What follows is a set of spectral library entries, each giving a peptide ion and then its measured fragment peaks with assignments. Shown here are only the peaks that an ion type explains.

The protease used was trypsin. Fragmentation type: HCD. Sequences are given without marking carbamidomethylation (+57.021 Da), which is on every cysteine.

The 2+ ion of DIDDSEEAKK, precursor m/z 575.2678
(129.103,112) [y1-18]
(130.086,35) [y1-17]
(147.113,61) [y1]
(200.141,31) [int AK]
(201.124,999) [a2]
(217.082,12) [int SE]
(229.119,125) [b2]
(231.062,12) [int DD]
(275.207,42) [y2]
(344.145,22) [b3]
(346.126,14) [int SEE]
(346.246,51) [y3]
(403.700,16) [y7^2]
(417.162,12) [int SEEA]
(447.139,12) [int DDSE]
(461.217,33) [y8^2]
(475.289,32) [y4]
(517.756,20) [y9^2]
(566.266,12) [precursor-18^2]
(604.331,17) [y5]
(691.363,105) [y6]
(806.390,109) [y7]
(903.409,41) [y8-18]
(921.418,490) [y8]
Confidence in the match: very strong, 99%